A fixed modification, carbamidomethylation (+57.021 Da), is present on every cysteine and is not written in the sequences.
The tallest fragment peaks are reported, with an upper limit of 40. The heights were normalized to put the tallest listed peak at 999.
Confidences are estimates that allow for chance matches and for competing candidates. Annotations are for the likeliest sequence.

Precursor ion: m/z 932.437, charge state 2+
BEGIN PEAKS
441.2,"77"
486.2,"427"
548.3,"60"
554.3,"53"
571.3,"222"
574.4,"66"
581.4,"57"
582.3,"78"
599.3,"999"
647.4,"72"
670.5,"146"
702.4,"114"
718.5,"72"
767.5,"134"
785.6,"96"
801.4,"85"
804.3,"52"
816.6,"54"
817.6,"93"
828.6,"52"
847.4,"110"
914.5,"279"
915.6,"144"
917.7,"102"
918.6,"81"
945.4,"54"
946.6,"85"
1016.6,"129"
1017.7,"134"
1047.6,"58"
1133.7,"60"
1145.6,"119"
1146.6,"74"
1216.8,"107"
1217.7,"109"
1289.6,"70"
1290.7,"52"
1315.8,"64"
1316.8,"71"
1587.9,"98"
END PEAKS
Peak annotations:
574.4 → y5
702.4 → y7
817.6 → y8
946.6 → y9
1017.7 → y10
1217.7 → y12
1316.8 → y13
548.3 → b5
647.4 → b6
718.5 → b7
847.4 → b8
918.6 → b9
1047.6 → b10
1290.7 → b13
1145.6 → b11-NH3
Suggested sequence: N[+0.9840]GFEVVAEAEN[+0.9840]GAQAVEK
How sure: 80%
Close rivals: N[+0.9840]GFEVVAEAENGAQAVEK at M+1 (5%)
Protein match: Chemotaxis protein CheY (cheY, P24072)
Species: Bacillus subtilis

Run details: The sample was sourced from Bacillus subtilis subsp. subtilis str. 168. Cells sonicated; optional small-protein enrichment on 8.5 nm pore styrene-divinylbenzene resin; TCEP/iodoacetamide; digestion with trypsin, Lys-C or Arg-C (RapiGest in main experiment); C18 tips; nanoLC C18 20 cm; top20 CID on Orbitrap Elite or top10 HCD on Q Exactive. The sample: strain: 168 trp+; material: cells (intracellular proteins); extract: Lys-C digest; method: LTQ Orbitrap Elite, CID. Digestion enzyme: trypsin. Fragmented using CID. The fragment scans are low resolution (about ±0.5 m/z).